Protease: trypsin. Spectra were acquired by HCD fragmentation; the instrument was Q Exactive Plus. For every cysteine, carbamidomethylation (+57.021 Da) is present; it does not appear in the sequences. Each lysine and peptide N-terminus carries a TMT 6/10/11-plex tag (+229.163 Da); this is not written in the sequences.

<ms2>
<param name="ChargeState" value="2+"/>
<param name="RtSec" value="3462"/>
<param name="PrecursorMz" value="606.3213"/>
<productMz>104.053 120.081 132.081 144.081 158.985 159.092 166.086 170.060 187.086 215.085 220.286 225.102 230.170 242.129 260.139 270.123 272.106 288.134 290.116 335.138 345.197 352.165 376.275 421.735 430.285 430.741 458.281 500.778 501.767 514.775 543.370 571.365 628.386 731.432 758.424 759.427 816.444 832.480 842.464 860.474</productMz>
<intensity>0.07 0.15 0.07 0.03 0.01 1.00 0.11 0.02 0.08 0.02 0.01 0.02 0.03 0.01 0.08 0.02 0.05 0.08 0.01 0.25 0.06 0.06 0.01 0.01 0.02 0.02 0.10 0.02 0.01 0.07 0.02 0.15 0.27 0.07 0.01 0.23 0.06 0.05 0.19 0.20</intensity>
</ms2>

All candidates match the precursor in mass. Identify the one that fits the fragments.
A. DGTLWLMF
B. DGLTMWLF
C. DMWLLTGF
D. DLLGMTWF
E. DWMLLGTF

Answer: D
Matched ions (b and y): 2 for A, 2 for B, 2 for C, 8 for D and 2 for E.

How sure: very high, 99%
Annotated peaks:
159.09: W immonium
628.39: b4
759.43: b5
860.47: b6
842.46: b6-H2O
120.08: F immonium
571.37: b3
166.09: y1
458.28: b2
260.14: internal TW-CO
288.13: internal TW
731.43: a5
104.05: M immonium
345.20: b1
352.17: y2
832.48: a6
272.11: internal GMT-H2O
230.17: whole tag
430.29: a2
543.37: a3
270.12: internal TW-H2O
290.12: internal GMT